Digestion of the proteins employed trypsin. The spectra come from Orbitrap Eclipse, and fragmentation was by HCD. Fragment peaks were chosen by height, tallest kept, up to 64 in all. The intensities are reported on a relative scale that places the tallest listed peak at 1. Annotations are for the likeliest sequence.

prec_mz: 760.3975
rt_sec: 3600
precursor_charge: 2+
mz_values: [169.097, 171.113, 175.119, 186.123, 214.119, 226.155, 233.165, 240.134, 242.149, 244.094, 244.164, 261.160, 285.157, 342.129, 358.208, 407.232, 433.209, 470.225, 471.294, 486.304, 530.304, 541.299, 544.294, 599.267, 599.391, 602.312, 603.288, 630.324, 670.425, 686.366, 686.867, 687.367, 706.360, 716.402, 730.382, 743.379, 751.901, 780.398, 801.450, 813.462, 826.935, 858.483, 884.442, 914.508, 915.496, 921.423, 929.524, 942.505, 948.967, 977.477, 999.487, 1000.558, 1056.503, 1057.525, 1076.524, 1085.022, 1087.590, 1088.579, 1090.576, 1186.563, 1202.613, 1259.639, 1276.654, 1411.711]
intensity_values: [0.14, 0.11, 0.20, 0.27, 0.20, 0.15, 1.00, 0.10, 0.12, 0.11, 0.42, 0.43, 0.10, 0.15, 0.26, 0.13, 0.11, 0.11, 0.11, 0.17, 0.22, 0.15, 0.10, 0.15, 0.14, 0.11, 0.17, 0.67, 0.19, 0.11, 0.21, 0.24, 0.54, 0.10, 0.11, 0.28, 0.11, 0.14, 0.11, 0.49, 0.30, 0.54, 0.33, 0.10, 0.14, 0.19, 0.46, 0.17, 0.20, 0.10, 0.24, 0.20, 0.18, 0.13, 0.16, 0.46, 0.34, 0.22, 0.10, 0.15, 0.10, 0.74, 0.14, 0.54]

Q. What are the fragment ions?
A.
244.164 y(2) +PK
358.208 y(3) +N
486.304 y(4) +K
599.391 y(5) +I
670.425 y(6) +A
858.483 y(8) +GM
929.524 y(9) +A
1000.558 y(10) +A
1087.590 y(11) +S
544.294 y(11)++
1202.613 y(12) +D
1259.639 y(13) +G
630.324 y(13)++
686.867 y(14)++ +L
261.160 b(2) +FL
433.209 b(4) +GD
921.423 b(10)
1276.654 b(13) +IKN
226.155 y(2)-H2O
233.165 a(2)
687.367 y(14)++ isotope

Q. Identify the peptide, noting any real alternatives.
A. FLGDSAAGMAIKNPK
Conf.: 99%
Apparently also in the isolation window: IGNTEDGALPKEDEPSVGQVAR, 3+, precursor 761.38. Ions: b(2) 171.113, y(1) 175.119, b(3) 285.157, y(5) 530.304, y(7) 716.402, y(8) 813.462, y(9) 942.505, y(10) 1057.525, y(11) 1186.563, y(13) 1411.711